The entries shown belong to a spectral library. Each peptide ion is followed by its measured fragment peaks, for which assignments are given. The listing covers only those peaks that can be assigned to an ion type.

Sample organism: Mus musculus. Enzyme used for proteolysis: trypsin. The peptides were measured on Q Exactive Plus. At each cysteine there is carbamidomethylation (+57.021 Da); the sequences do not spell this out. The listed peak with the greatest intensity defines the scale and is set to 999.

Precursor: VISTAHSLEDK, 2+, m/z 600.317
<peaks>
84.081 189 (imm K-NH3)
86.097 784 (imm L/I)
88.040 65 (imm D)
102.055 79 (imm E)
110.072 79 (imm H)
129.102 231 (y1-H2O)
130.086 185 (y1-NH3)
147.113 202 (y1)
185.165 999 (a2)
213.159 322 (b2)
262.139 98 (y2)
494.243 64 (y9^2+)
591.296 105 (y5)
728.353 192 (y6)
799.393 103 (y7)
900.436 99 (y8)
987.464 507 (y9)
</peaks>
Chance of being right: 99%

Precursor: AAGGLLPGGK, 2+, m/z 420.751
<peaks>
70.066 343 (imm P)
84.081 257 (imm K-NH3)
86.097 999 (imm L/I)
115.087 371 (a2)
127.086 27 (int. PG-CO)
129.066 25 (int. AG)
129.102 235 (y1-H2O)
130.086 40 (y1-NH3)
143.081 195 (b2)
147.112 164 (y1)
155.081 32 (int. PG)
187.107 36 (y2-NH3)
228.135 35 (int. GGL)
239.113 25 (b4-H2O)
341.218 30 (int. GGLL)
358.208 393 (y4)
471.291 47 (y5)
641.397 26 (y7)
698.421 95 (y8)
</peaks>
Chance of being right: 99%

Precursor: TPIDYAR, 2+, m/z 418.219
<peaks>
70.066 948 (imm P)
74.061 194 (a1)
86.097 999 (imm L/I)
136.076 60 (imm Y)
158.093 24 (y1-NH3)
171.113 226 (a2)
175.119 154 (y1)
183.149 421 (int. PI-CO)
199.108 116 (b2)
211.143 98 (int. PI)
229.129 31 (y2-NH3)
246.155 17 (y2)
326.169 60 (int. PID)
367.697 130 (y6^2+)
409.218 309 (y3)
524.246 640 (y4)
637.329 439 (y5)
734.378 106 (y6)
</peaks>
Chance of being right: 98%

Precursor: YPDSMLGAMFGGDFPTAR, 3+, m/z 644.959
<peaks>
136.075 97 (imm Y)
158.092 25 (y1-NH3)
171.112 22 (int. LG)
175.119 216 (y1)
177.102 41 (int. FG-CO)
205.097 93 (int. FG)
213.087 40 (int. PD)
222.631 33 (y4^2+)
230.077 103 (int. GGD)
235.108 24 (int. DF-CO)
242.149 23 (int. LGA)
246.155 35 (y2)
262.118 29 (int. FGG)
263.100 22 (int. DF)
300.118 117 (int. PDS)
347.202 133 (y3)
376.147 24 (b3)
377.146 108 (int. FGGD)
427.228 134 (y4-NH3)
431.159 80 (int. PDSM)
444.255 810 (y4)
544.240 93 (int. PDSML)
574.295 27 (y5-NH3)
576.211 25 (b5-H2O)
591.324 998 (y5)
594.220 41 (b5)
706.348 136 (y6)
763.371 315 (y7)
807.371 129 (a8)
817.360 78 (b8-H2O)
820.392 999 (y8)
835.361 245 (b8)
938.406 33 (a9)
966.402 112 (b9)
967.459 304 (y9)
</peaks>
Chance of being right: 99%

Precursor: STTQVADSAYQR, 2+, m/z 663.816
<peaks>
136.076 70 (imm Y)
161.091 90 (a2)
175.119 87 (y1)
189.087 254 (b2)
212.103 168 (int. TQ-H2O)
230.114 346 (int. TQ)
272.124 195 (b3-H2O)
329.180 80 (int. TQV)
400.180 79 (b4-H2O)
418.197 62 (b4)
624.309 526 (y5)
739.339 339 (y6)
810.372 999 (y7)
909.437 712 (y8)
1037.497 182 (y9)
1138.547 76 (y10)
</peaks>
Chance of being right: 99%